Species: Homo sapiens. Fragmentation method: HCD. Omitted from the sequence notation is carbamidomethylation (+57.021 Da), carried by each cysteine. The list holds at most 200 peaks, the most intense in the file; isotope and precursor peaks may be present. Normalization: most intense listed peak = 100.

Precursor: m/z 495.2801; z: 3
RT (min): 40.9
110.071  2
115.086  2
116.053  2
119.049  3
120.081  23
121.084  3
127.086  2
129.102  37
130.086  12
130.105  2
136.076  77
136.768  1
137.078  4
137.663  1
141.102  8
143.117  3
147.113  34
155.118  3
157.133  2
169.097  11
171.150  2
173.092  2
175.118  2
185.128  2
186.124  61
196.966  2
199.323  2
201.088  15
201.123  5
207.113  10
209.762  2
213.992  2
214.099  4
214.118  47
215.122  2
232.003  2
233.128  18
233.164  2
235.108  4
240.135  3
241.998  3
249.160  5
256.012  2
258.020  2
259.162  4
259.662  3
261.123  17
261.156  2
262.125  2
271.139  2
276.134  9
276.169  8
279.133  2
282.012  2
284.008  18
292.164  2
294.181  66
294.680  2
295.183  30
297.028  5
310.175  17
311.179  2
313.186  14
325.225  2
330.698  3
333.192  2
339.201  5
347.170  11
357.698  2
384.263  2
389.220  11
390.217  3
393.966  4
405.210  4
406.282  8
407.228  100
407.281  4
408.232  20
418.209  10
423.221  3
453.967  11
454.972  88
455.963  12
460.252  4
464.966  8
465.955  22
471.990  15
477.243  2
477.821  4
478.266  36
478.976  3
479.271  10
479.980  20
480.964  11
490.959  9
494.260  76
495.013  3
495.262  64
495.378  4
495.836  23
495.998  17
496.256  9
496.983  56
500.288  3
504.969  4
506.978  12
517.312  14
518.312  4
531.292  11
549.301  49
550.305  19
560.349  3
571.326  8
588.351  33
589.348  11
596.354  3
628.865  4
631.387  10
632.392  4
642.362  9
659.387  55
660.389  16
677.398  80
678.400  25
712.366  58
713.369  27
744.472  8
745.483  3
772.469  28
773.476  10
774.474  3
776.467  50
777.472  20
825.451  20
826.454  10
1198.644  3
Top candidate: KIFQAALYAAPYK
ID confidence: 99%
Formula: C73H110N16O17; Calculated monoisotopic mass: 1482.8235 Da; Protein match: Glycolipid transfer protein (GLTP, Q9NZD2); Stretches of unproven order: K1-Q4
Ions assigned: imm. F at 120.081; imm. F M+1 at 121.084; y1-H2O at 129.102; y1-NH3 at 130.086; y1-H2O M+1 at 130.105; imm. Y at 136.076; imm. Y M+1 at 137.078; int AP-CO at 141.102; y1 at 147.113; int AL-CO at 157.133; int AP at 169.097; int AL at 185.128; b3-H2O++ at 186.124; int YA-CO at 207.113; int PY-CO at 233.128; int YA at 235.108; int AAP at 240.135; b4++ at 259.162; int PY at 261.123; int PY M+1 at 262.125; int QAA at 271.139; int FQ at 276.134; y2-H2O at 292.164; y2 at 310.175; y2 M+1 at 311.179; int FQA at 347.170; y3-H2O at 389.220; y3 at 407.228; y3 M+1 at 408.232; int FQAA at 418.209; y4-H2O at 460.252; y4 at 478.266; y4 M+1 at 479.271; b4-NH3 at 500.288; b4 at 517.312; b4 M+1 at 518.312; y5 at 549.301; y5 M+1 at 550.305; b5-NH3 at 571.326; b5 at 588.351; b5 M+1 at 589.348; b6-NH3 at 642.362; b6 at 659.387; b6 M+1 at 660.389; y6 at 712.366; y6 M+1 at 713.369; a7 at 744.472; b7 at 772.469; b7 M+1 at 773.476; b7 M+2 at 774.474; y7 at 825.451; y7 M+1 at 826.454